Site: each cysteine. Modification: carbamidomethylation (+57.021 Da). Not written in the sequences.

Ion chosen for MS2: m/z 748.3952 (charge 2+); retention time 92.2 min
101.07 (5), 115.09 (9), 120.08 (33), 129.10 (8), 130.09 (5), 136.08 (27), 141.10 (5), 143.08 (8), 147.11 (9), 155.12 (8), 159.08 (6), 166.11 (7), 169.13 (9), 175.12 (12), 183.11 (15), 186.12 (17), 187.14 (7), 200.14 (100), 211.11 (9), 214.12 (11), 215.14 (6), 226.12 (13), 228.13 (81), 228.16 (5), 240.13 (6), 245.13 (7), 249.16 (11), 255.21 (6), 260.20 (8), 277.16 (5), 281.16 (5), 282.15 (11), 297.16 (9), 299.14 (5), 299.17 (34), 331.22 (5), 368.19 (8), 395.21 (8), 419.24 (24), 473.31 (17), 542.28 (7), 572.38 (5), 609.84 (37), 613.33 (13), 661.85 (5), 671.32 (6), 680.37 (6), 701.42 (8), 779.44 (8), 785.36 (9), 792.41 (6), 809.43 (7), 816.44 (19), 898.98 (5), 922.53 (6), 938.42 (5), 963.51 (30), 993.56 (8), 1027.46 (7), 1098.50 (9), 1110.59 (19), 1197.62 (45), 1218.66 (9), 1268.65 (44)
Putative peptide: NLASFFDEVNVIK [99%]
Theoretical neutral mass: 1494.7718 Da | Matched intensity: 59% | Bond coverage: 10 of 12 | Order not shown by the fragments: N1-L2, N10-V11
Peaks accounted for: 200.14: a2; 228.13: b2; 1197.62: y10; 1268.65: y11; 299.17: b3; 120.08: Imm-F; 963.51: y8; 816.44: y7; 1110.59: y9; 186.12: int VN-CO; 473.31: y4; 282.15: b3-NH3; 214.12: int VN; 211.11: b2-NH3; 147.11: y1; 260.20: y2; 368.19: b4-H2O; 129.10: y1-H2O; 701.42: y6; 159.08: int AS; 572.38: y5; 130.09: y1-NH3; 281.16: b3-H2O

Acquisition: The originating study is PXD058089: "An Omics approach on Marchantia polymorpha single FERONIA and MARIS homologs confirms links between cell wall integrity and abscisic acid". This one is from Marchantia polymorpha. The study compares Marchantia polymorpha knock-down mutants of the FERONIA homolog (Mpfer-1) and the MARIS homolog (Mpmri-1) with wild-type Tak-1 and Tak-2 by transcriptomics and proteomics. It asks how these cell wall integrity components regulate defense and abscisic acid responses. Sample details: run type: fraction series; material: thallus with rhizoids; pooled conditions: Tak-1, Tak-2, Mpfer-1, Mpmri-1; extract: strong cation exchange fractionation; fraction: SCX fraction 8. For digestion, trypsin was used. Instrument: Q Exactive Plus (fragmentation by HCD).